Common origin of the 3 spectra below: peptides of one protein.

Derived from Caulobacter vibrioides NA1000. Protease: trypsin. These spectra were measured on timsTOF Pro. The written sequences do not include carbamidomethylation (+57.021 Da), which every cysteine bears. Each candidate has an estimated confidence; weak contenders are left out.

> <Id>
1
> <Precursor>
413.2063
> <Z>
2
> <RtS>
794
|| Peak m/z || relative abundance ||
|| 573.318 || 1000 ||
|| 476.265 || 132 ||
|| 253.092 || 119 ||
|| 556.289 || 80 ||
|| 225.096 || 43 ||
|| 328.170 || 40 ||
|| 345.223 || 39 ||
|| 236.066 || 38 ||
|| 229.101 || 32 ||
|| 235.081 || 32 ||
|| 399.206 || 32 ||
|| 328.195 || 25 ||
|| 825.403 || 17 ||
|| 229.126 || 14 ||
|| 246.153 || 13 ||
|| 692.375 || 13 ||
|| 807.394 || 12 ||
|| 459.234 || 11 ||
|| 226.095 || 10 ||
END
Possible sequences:
1. DHPMVAR | 99%
Interpreted peaks:
a(2) 225.096
int. PM 229.101
y(2)-NH3 229.126
b(2)-H2O 235.081
y(2) 246.153
b(2) 253.092
int. PMV 328.170
y(3)-NH3 328.195
y(3) 345.223
int. PMVA 399.206
y(4)-NH3 459.234
y(4) 476.265
y(5)-NH3 556.289
y(5) 573.318
precursor 825.403

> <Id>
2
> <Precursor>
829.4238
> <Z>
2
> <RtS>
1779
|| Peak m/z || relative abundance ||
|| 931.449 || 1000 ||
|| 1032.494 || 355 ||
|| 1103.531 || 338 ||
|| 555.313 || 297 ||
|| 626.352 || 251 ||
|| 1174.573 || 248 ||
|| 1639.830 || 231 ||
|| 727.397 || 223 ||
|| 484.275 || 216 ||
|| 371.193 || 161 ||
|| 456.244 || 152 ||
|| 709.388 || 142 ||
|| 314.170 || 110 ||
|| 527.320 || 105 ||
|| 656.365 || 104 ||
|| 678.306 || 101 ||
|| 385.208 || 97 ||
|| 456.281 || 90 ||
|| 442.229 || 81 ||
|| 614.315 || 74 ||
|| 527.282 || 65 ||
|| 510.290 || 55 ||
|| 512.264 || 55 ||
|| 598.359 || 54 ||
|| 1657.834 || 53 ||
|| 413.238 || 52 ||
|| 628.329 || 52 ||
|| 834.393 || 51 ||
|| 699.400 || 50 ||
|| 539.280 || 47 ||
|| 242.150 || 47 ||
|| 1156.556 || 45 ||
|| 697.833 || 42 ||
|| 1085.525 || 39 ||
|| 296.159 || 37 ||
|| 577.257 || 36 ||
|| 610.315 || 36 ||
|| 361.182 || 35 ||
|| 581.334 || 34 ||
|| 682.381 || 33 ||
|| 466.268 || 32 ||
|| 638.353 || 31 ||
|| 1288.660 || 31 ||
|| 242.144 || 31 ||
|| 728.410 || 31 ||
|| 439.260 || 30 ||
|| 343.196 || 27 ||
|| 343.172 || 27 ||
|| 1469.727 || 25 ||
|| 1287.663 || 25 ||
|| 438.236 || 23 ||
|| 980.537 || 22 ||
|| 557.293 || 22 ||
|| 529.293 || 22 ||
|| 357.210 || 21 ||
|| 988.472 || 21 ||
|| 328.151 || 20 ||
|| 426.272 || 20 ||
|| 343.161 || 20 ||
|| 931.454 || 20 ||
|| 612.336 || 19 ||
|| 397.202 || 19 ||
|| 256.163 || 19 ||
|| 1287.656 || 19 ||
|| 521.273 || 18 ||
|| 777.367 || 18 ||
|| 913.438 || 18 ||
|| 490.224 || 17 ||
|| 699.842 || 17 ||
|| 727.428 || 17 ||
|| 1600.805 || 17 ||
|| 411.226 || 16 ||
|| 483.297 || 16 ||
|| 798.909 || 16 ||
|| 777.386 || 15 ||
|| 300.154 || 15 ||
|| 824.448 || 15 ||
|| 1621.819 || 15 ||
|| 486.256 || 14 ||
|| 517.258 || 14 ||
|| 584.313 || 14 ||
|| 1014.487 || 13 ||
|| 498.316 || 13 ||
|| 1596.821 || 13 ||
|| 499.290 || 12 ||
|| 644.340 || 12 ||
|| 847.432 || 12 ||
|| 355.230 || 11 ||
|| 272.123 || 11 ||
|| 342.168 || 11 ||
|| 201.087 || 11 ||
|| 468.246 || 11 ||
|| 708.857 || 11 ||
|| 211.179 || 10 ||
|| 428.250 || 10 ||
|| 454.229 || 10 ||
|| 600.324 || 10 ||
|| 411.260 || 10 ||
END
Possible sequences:
1. AVAELAATPGVTSEEGR | 99%
Interpreted peaks:
int. AE 201.087
b(3) 242.150
int. LAA 256.163
int. AEL-H2O 296.159
int. VAE 300.154
int. AEL 314.170
y(3)-H2O 343.172
a(4) 343.196
int. LAAT 357.210
y(3) 361.182
b(4) 371.193
int. AELA 385.208
int. VAEL 413.238
int. PGVTS 442.229
a(5) 456.281
b(5)-H2O 466.268
b(5) 484.275
y(4) 490.224
a(6) 527.320
b(6) 555.313
y(5) 577.257
a(7) 598.359
b(7) 626.352
y(13)^2 644.340
y(6) 678.306
a(8) 699.400
y(14)-H2O^2 699.842
y(14)^2 708.857
b(8)-H2O 709.388
b(8) 727.397
y(7) 777.367
b(9) 824.448
y(8) 834.393
y(9)-H2O 913.438
y(9) 931.449
b(11) 980.537
y(10)-H2O 1014.487
y(10) 1032.494
y(11)-H2O 1085.525
y(11) 1103.531
y(12)-H2O 1156.556
y(12) 1174.573
y(13) 1287.656
y(15)-H2O 1469.727
precursor 1657.834

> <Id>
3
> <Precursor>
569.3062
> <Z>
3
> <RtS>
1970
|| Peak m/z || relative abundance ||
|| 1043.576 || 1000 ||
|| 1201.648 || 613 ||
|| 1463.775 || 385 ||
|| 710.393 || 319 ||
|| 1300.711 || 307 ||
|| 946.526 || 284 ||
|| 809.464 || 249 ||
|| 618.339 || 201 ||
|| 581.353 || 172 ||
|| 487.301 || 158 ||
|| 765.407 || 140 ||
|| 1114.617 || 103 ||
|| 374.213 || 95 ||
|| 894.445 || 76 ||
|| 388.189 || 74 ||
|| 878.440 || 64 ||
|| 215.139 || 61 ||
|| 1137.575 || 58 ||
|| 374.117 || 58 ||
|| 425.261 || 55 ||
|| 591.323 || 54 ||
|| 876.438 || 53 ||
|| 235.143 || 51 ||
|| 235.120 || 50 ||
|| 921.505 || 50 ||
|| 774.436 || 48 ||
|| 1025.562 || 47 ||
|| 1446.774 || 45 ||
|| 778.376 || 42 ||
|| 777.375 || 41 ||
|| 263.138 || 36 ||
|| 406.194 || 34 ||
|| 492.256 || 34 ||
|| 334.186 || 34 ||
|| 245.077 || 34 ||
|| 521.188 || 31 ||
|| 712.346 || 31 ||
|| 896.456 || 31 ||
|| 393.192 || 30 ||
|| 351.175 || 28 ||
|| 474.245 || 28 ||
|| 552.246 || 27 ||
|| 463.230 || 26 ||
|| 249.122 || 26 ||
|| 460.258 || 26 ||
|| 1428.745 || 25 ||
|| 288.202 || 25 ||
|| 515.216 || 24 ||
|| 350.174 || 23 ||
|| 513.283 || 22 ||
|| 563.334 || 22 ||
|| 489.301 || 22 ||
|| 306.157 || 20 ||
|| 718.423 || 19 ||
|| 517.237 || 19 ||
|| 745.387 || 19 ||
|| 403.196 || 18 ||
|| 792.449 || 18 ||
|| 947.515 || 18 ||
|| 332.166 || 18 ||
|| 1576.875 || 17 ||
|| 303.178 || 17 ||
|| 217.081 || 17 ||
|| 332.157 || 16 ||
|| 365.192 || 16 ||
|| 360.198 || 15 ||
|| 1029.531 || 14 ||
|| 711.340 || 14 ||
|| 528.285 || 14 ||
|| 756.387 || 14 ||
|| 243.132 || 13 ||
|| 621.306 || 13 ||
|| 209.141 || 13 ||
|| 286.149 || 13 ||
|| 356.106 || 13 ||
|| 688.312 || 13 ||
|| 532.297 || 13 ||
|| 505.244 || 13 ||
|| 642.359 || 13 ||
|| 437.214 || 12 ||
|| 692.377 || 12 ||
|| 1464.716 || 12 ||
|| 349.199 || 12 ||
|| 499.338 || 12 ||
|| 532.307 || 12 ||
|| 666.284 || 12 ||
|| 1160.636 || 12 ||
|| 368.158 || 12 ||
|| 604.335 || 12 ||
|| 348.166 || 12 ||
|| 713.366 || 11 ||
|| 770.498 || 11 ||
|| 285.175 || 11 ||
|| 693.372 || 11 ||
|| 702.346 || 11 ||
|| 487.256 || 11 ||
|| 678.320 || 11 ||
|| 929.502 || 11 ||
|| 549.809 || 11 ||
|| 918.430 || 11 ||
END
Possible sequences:
1. EIYVSAPHVEGVHLR | 99%
Interpreted peaks:
a(2) 215.139
int. PH 235.120
int. YV-CO 235.143
b(2) 243.132
int. YV 263.138
y(2) 288.202
int. APH 306.157
int. PHV 334.186
int. YVS 350.174
b(3)-H2O 388.189
b(3) 406.194
y(3) 425.261
int. PHVE 463.230
b(4)-H2O 487.256
y(9)-H2O^2 513.283
y(5) 581.353
y(12)-NH3^2 642.359
y(6)-H2O 692.377
y(6)-NH3 693.372
y(6) 710.393
y(7)-NH3 792.449
y(7) 809.464
y(8)-NH3 929.502
y(8) 946.526
y(9)-H2O 1025.562
y(9) 1043.576
y(10) 1114.617
y(11) 1201.648
y(12) 1300.711
y(13)-NH3 1446.774
y(13) 1463.775
y(14) 1576.875

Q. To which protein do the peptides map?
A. NAD-specific glutamate dehydrogenase GdhZ (gdhZ, A0A0H3C571).